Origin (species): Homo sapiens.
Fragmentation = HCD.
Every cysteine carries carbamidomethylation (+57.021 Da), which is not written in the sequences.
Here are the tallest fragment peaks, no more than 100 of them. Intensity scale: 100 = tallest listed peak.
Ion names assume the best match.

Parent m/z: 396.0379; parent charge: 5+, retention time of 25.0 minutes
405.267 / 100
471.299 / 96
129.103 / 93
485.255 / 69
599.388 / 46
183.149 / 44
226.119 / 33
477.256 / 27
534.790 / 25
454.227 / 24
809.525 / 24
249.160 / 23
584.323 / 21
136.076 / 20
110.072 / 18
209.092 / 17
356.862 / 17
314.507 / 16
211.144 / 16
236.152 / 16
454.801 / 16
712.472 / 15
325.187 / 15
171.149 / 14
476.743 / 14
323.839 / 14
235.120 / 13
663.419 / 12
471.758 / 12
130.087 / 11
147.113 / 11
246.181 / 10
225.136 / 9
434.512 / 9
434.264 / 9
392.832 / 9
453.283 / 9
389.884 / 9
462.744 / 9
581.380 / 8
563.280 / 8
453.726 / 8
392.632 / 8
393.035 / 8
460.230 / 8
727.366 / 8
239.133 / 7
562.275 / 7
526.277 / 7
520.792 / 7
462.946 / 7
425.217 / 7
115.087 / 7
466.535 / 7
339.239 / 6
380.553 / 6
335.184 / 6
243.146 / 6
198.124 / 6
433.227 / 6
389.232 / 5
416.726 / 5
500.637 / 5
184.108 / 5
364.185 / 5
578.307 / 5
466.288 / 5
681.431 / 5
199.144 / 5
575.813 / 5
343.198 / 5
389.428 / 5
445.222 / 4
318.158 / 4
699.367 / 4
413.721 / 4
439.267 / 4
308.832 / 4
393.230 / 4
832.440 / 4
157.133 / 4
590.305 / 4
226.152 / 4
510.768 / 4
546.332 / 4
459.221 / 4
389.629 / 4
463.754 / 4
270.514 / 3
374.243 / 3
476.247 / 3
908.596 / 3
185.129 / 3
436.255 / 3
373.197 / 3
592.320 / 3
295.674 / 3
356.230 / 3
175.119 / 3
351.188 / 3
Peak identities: 147.11 = y1 +K, 246.18 = y2 +V, 374.24 = y3 +Q, 471.30 = y4 +P, 236.15 = y4++, 599.39 = y5 +K, 712.47 = y6 +I, 809.53 = y7 +P, 405.27 = y7++, 270.51 = y7+++, 908.60 = y8 +V, 454.80 = y8++, 439.27 = y12+++, 462.95 = y13+++ +A, 500.64 = y14+++ +L, 546.33 = y15+++ +H, 243.15 = b2 +NK, 477.26 = b4 +PH, 239.13 = b4++, 295.67 = b5++ +L, 832.44 = b8 +ANG, 416.73 = b8++, 485.26 = b9++ +H, 323.84 = b9+++, 534.79 = b10++ +V, 356.86 = b10+++, 584.32 = b11++ +V, 389.88 = b11+++, 129.10 = y1-H2O, 130.09 = y1-NH3, 356.23 = y3-H2O, 453.28 = y4-H2O, 225.14 = b2-H2O, 226.12 = b2-NH3, 460.23 = b4-NH3, 476.25 = b9-H2O++, 476.74 = b9-NH3++, 526.28 = b10-NH3++, 575.81 = b11-NH3++, 392.63 = parent-NH3^5, 157.13 = internal LA-CO, 171.15 = internal VV-CO, 183.15 = internal PI-CO, 185.13 = internal LA, 199.14 = internal VV, 211.14 = internal PI, 235.12 = internal PH, 325.19 = internal PQV, 339.24 = internal PIK, 590.31 = internal PHLANG, 663.42 = internal PIKPQV, 110.07 = H immonium, 392.83 = parent-NH3^5 iso1, 393.04 = parent-NH3^5 iso2
Matches: {"NKPHLANGHVVPIKPQVK": 0.99}
Modified residues: none | Chemical formula: C90H150N28O22 | Precursor mass error: +2.6 ppm | Intensity explained: 74% | Cleavages seen: 15 of 17 | Protein match: Mitotic interactor and substrate of PLK1 (MISP, Q8IVT2) | Taxon: Homo sapiens | Precursor neutral mass: 1975.153 Da | Order taken from the database: N1-K2, N7-G8